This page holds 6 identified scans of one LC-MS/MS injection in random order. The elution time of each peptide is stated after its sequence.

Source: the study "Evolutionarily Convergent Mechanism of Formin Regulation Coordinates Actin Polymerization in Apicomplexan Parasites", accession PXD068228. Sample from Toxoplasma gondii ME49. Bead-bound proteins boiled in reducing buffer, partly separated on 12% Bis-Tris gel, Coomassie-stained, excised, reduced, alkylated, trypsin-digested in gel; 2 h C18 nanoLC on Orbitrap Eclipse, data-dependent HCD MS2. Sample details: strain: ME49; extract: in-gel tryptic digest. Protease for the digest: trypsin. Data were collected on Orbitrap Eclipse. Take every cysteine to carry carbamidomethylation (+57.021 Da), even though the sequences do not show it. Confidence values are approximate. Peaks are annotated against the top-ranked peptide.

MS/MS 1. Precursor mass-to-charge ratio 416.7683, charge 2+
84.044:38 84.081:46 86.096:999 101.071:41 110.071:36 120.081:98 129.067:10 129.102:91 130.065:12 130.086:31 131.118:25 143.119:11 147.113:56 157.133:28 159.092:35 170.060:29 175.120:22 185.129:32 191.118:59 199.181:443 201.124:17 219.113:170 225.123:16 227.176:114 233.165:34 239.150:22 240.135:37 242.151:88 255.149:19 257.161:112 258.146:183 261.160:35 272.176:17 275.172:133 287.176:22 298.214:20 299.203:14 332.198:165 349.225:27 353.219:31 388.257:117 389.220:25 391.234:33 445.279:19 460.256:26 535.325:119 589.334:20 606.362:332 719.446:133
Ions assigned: 147.113 (y1 +K), 275.172 (y2 +Q), 388.257 (y3 +L), 535.325 (y4 +F), 606.362 (y5 +A), 719.446 (y6 +L), 227.176 (b2 +LL), 298.214 (b3 +A), 445.279 (b4 +F), 129.102 (y1-H2O), 130.086 (y1-NH3), 257.161 (y2-H2O), 258.146 (y2-NH3), 589.334 (y5-NH3), 199.181 (a2), 157.133 (int LA-CO), 185.129 (int LA), 191.118 (int AF-CO), 219.113 (int AF), 233.165 (int FL-CO), 242.151 (int LQ), 261.160 (int FL), 332.198 (int LAF), 389.220 (int FLQ), 460.256 (int AFLQ), 84.044 (Q-NH3 immonium), 84.081 (K-NH3 immonium), 86.096 (L/I immonium), 101.071 (Q immonium), 120.081 (F immonium)
Candidate: LLAFLQK (99%)
tR = 64.0 min

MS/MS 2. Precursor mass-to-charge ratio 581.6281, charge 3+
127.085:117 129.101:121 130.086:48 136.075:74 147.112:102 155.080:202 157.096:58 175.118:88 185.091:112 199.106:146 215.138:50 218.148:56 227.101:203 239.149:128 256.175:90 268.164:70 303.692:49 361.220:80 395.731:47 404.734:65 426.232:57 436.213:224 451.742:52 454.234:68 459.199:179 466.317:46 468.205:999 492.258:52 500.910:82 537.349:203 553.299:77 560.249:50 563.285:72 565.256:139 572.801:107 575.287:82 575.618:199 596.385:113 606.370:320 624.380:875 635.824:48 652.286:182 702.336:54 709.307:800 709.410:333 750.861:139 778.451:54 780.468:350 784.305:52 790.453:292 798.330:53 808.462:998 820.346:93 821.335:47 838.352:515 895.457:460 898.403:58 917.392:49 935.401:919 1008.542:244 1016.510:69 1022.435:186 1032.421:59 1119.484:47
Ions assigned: 175.118 (y1 +R), 436.213 (y4 +SSS), 565.256 (y5 +E), 652.286 (y6 +S), 709.307 (y7 +G), 838.352 (y8 +E), 935.401 (y9 +P), 468.205 (y9²⁺), 1022.435 (y10 +S), 1119.484 (y11 +P), 560.249 (y11²⁺), 256.175 (b2 +VR), 537.349 (b5 +PLA), 624.380 (b6 +S), 361.220 (b7²⁺ +P), 808.462 (b8 +S), 404.734 (b8²⁺), 820.346 (y8-H2O), 917.392 (y9-H2O), 459.199 (y9-H2O²⁺), 239.149 (b2-NH3), 606.370 (b6-H2O), 303.692 (b6-H2O²⁺), 790.453 (b8-H2O), 395.731 (b8-H2O²⁺), 596.385 (a6), 780.468 (a8), 575.618 (prec-H2O³⁺), 157.096 (int SP-CO), 185.091 (int SP), 199.106 (int PE-CO), 227.101 (int PE), 553.299 (int PLASPS)
Candidate: VRPLASPSPEGSESSSR (99%)
tR = 19.2 min

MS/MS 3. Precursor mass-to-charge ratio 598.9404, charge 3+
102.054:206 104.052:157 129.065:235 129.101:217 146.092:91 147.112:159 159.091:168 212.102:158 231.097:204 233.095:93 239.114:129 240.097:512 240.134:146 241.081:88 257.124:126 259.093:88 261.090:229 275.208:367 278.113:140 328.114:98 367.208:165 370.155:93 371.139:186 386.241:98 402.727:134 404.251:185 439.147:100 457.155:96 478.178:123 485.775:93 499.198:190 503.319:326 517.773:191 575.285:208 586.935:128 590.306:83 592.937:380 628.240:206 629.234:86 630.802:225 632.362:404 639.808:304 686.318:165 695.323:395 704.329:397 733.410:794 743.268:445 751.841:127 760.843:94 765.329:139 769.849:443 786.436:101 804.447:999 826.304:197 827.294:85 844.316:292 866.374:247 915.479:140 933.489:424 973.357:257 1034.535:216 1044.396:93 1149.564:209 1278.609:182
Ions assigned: 147.112 (y1 +K), 275.208 (y2 +K), 404.251 (y3 +E), 503.319 (y4 +V), 632.362 (y5 +E), 733.410 (y6 +T), 367.208 (y6²⁺), 804.447 (y7 +A), 402.727 (y7²⁺), 933.489 (y8 +E), 1034.535 (y9 +T), 517.773 (y9²⁺), 1149.564 (y10 +D), 575.285 (y10²⁺), 1278.609 (y11 +E), 639.808 (y11²⁺), 704.329 (y12²⁺ +E), 769.849 (y13²⁺ +M), 257.124 (b2 +QQ), 129.101 (y1-H2O), 386.241 (y3-H2O), 786.436 (y7-H2O), 915.479 (y8-H2O), 630.802 (y11-H2O²⁺), 695.323 (y12-H2O²⁺), 760.843 (y13-H2O²⁺), 239.114 (b2-H2O), 240.097 (b2-NH3), 370.155 (b3-H2O), 371.139 (b3-NH3), 499.198 (b4-H2O), 628.240 (b5-H2O), 743.268 (b6-H2O), 844.316 (b7-H2O), 973.357 (b8-H2O), 1044.396 (b9-H2O), 592.937 (prec-H2O³⁺), 231.097 (int TE), 233.095 (int ME-CO), 241.081 (int EE-H2O), 259.093 (int EE), 261.090 (int ME), 102.054 (E immonium), 104.052 (M immonium)
Candidate: QQMEEDTEATEVEKK (99%)
tR = 19.3 min

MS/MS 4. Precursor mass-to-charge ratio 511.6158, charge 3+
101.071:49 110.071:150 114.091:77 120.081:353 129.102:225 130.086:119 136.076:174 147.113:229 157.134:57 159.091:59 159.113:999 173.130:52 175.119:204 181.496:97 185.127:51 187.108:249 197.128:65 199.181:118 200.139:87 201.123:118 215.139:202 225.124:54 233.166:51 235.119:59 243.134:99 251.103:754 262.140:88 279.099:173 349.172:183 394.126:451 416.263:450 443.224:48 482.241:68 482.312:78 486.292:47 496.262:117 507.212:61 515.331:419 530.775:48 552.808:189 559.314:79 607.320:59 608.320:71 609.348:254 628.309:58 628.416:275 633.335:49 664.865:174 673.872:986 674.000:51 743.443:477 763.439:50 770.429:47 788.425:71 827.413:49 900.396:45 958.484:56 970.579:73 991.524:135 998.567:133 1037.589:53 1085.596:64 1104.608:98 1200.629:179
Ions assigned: 147.113 (y1 +K), 262.140 (y2 +D), 349.172 (y3 +S), 559.314 (y5 +PL), 991.524 (y8 +FRE), 496.262 (y8²⁺), 1104.608 (y9 +L), 552.808 (y9²⁺), 609.348 (y10²⁺ +L), 673.872 (y11²⁺ +E), 187.108 (b2 +SV), 129.102 (y1-H2O), 130.086 (y1-NH3), 664.865 (y11-H2O²⁺), 159.113 (a2), 120.081 (F immonium)
Candidate: SVELLFREPLSDK (99%)
tR = 72.4 min

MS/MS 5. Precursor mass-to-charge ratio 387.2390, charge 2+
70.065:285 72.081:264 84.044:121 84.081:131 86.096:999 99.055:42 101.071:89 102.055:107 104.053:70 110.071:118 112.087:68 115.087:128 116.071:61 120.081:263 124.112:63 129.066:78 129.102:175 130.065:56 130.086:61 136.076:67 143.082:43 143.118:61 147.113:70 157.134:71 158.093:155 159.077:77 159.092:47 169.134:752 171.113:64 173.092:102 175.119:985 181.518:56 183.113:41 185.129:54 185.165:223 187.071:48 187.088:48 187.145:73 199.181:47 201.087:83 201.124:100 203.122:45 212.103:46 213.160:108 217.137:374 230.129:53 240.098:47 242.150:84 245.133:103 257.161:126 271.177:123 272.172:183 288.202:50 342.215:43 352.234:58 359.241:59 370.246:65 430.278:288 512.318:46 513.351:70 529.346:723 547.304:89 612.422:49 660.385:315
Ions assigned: 175.119 (y1 +R), 288.202 (y2 +L), 359.241 (y3 +A), 430.278 (y4 +A), 529.346 (y5 +V), 660.385 (y6 +M), 245.133 (b2 +LM), 158.093 (y1-NH3), 271.177 (y2-NH3), 342.215 (y3-NH3), 512.318 (y5-NH3), 217.137 (a2), 115.087 (int AA-CO), 143.082 (int AA), 143.118 (int VA-CO), 157.134 (int AL-CO), 171.113 (int VA), 185.129 (int AL), 242.150 (int VAA), 72.081 (V immonium), 86.096 (L/I immonium), 104.053 (M immonium), 112.087 (R-NH3 immonium)
Candidate: LMVAALR (99%)
tR = 43.9 min

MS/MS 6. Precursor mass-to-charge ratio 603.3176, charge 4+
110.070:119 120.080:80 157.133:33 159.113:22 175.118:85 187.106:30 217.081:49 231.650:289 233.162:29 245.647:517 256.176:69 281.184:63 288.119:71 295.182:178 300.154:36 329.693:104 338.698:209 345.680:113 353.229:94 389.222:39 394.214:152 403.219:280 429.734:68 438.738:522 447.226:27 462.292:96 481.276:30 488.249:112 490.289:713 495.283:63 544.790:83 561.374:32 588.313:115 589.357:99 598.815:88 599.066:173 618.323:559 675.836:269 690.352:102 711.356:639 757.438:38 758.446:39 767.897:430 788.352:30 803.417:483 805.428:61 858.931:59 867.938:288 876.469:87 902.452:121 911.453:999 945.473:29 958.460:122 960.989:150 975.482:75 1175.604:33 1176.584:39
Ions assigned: 175.118 (y1 +R), 690.352 (y5), 345.680 (y5²⁺), 975.482 (y8 +GLD), 488.249 (y8²⁺), 544.790 (y9²⁺ +I), 618.323 (y10²⁺ +F), 675.836 (y11²⁺ +D), 711.356 (y12²⁺ +A), 767.897 (y13²⁺ +L), 803.417 (y14²⁺ +A), 867.938 (y15²⁺ +E), 911.453 (y16²⁺ +S), 960.989 (y17²⁺ +V), 256.176 (b2 +RV), 353.229 (b3 +P), 490.289 (b4 +H), 245.647 (b4²⁺), 589.357 (b5 +V), 295.182 (b5²⁺), 338.698 (b6²⁺ +S), 805.428 (b7 +E), 403.219 (b7²⁺), 876.469 (b8 +A), 438.738 (b8²⁺), 495.283 (b9²⁺ +L), 588.313 (b11²⁺ +AD), 788.352 (y6-NH3), 958.460 (y8-NH3), 858.931 (y15-H2O²⁺), 902.452 (y16-H2O²⁺), 120.080 (b2-NH3²⁺), 329.693 (b6-H2O²⁺), 394.214 (b7-H2O²⁺), 429.734 (b8-H2O²⁺), 462.292 (a4), 598.815 (prec-H2O⁴⁺), 599.066 (prec-NH3⁴⁺), 159.113 (int VS-CO), 187.106 (int VS), 217.081 (int SE), 288.119 (int SEA), 300.154 (int LAD), 447.226 (int LADF), 110.070 (H immonium)
Candidate: RVPHVSEALADFIGLDEETRR (99%)
tR = 80.1 min